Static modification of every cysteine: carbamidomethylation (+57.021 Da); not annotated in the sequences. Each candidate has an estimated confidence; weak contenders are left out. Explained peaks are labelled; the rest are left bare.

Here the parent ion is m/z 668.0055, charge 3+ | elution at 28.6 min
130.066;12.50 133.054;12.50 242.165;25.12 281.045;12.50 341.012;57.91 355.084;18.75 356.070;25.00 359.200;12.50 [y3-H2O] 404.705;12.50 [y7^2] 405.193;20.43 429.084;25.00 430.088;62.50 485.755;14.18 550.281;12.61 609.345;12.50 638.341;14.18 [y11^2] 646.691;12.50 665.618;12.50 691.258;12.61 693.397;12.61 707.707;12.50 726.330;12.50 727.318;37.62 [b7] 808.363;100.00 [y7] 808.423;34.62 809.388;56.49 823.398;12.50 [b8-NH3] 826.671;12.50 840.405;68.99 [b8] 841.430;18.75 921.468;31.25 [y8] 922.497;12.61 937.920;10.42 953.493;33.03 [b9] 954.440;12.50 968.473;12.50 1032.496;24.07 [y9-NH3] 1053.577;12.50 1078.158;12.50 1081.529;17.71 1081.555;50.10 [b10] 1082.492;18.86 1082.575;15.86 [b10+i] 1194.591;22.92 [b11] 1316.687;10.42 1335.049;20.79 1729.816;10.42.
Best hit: AANAHDFILQLPNGYETK
Estimated confidence: 90%
Formula: C90H136N24O28 | Error: -0.5 ppm | Share of listed intensity explained: 40% | Precursor neutral mass: 2000.995 Da | Order not shown by the fragments: A1-F7, P12-K18

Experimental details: Taxon: Opisthorchis viverrini. Experimental condition: material: 120k extracellular vesicles from adult worm excretory/secretory products; medium: RPMI 1640 with 1% glucose; extract: intravesicular cargo proteins (sonication release); fraction: gel slice 3. The peptides result from digestion with trypsin. Acquired on TripleTOF 6600.